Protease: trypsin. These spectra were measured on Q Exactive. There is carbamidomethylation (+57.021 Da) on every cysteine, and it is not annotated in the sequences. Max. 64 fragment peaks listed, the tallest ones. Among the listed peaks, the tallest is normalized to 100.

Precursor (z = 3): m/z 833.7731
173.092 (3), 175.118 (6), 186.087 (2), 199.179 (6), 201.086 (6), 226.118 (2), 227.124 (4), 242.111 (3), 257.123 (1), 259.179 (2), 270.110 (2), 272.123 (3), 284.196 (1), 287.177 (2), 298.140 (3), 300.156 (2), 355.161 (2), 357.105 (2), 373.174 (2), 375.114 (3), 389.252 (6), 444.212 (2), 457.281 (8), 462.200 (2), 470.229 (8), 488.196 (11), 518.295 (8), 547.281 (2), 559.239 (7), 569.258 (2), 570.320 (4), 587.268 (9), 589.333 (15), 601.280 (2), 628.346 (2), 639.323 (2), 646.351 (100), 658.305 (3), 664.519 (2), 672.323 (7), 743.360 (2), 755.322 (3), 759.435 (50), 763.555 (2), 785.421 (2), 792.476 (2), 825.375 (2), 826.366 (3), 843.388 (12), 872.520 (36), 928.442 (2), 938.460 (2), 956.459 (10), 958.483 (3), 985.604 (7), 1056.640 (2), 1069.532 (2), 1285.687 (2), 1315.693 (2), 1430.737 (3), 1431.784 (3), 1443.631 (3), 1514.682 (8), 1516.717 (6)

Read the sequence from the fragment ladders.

The 3+ precursor ion, m/z 833.7731, has neutral mass 2498.297 Da.

Beginning at water plus a proton (19.018), read the y ions from the C-terminus:
y1 175.118: +156.100 = R
y3 389.252: +214.134 = possibly L/I + T
y4 518.295: +129.043 = E
y5 589.333: +71.038 = A
y6 646.351: +57.018 = G
y7 759.435: +113.084 = L/I
y8 872.520: +113.085 = L/I
y9 985.604: +113.084 = L/I
y10 1056.640: +71.036 = A
y ion 1430.737: +374.097 = a stretch of undetermined residues
Delta (MH+ - last y): 1068.57 = a stretch of undetermined residues

Start at 1.007 (a proton) and follow the b series from the N-terminus:
b2 201.086: +200.079 = possibly A + E
b3 272.123: +71.037 = A
b4 373.174: +101.051 = T
b5 488.196: +115.022 = D
b6 587.268: +99.072 = V
b7 658.305: +71.037 = A
b9 843.388: +185.083 = possibly A + N, or G + Q
b10 956.459: +113.071 = L/I
b11 1069.532: +113.073 = L/I
b ion 1514.682: +445.150 = a stretch of undetermined residues

Together the steps give [200.079 Da]ATDVA[185.083 Da]LL[374.097 Da]ALLLGAE[214.134 Da]R, with each open stretch written as its mass. Mass does not tell L from I, so L stands for either.

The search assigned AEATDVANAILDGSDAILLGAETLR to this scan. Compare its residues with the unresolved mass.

The gap of 200.079 is AE, calculated 200.080.
The gap of 185.083 is NA, calculated 185.080.
The gap of 374.097 is DGSD, calculated 374.107.
The gap of 214.134 is TL, calculated 214.132.
Peptide mass: 2498.286 Da (calculated).

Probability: 99%
Fragment matches:
175.118  y1
389.252  y3
518.295  y4
589.333  y5
646.351  y6
759.435  y7
872.520  y8
985.604  y9
1056.640  y10
1430.737  y14
201.086  b2
272.123  b3
373.174  b4
488.196  b5
587.268  b6
658.305  b7
843.388  b9
956.459  b10
1069.532  b11
1514.682  b16
628.346  y6-H2O
355.161  b4-H2O
569.258  b6-H2O
755.322  b8-NH3
825.375  b9-H2O
826.366  b9-NH3
938.460  b10-H2O
173.092  a2
186.087  internal AN
257.123  internal ANA
284.196  internal LLG
300.156  internal DAI
375.114  internal DGSD